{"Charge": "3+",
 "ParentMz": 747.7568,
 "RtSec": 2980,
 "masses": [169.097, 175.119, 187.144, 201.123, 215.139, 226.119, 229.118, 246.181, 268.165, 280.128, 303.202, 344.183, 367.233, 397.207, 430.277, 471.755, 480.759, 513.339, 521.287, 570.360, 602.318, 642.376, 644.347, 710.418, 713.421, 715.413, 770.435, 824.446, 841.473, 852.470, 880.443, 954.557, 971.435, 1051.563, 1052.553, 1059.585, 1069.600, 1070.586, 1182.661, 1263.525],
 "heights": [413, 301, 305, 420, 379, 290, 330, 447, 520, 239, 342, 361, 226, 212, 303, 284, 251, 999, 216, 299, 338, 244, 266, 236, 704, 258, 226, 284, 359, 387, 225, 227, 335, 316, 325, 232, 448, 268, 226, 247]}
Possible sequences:
1. [Carbamidomethyl]-KKPEGIYSVIDLQAEPAVVK 35%
2. K[Carbamidomethyl]KPEGIYSVIDLQAEPAVVK 20%
3. KK[Carbamidomethyl]PEGIYSVIDLQAEPAVVK 15%
Positional isomers that this scan does not fully resolve.
Observed mass: 2240.249 Da
Assignments, assuming the first:
m/z 169.097: internal PA
m/z 201.123: internal ID-CO
m/z 229.118: internal ID
m/z 246.181: y2+
m/z 268.165: internal PAV
m/z 367.233: internal PAVV
m/z 397.207: internal PEGI
m/z 471.755: b8-H2O++
m/z 480.759: b8++
m/z 513.339: y5+
m/z 521.287: b9-H2O++
m/z 642.376: y6+
m/z 644.347: b11++
m/z 710.418: b6+
m/z 713.421: y7+
m/z 824.446: y8-NH3+
m/z 841.473: y8+
m/z 954.557: y9+
m/z 1051.563: y10-H2O+
m/z 1052.553: y10-NH3+
m/z 1059.585: b9+
m/z 1069.600: y10+
m/z 1182.661: y11+

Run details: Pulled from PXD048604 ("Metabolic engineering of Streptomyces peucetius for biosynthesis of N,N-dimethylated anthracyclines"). The sample was taken from Streptomyces peucetius subsp. caesius. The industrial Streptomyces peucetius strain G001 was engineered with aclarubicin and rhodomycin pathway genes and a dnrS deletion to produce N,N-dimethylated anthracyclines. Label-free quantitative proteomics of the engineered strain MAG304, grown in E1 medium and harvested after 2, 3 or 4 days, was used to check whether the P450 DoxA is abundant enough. Digestion: trypsin. Instrument: Q Exactive HF, HCD.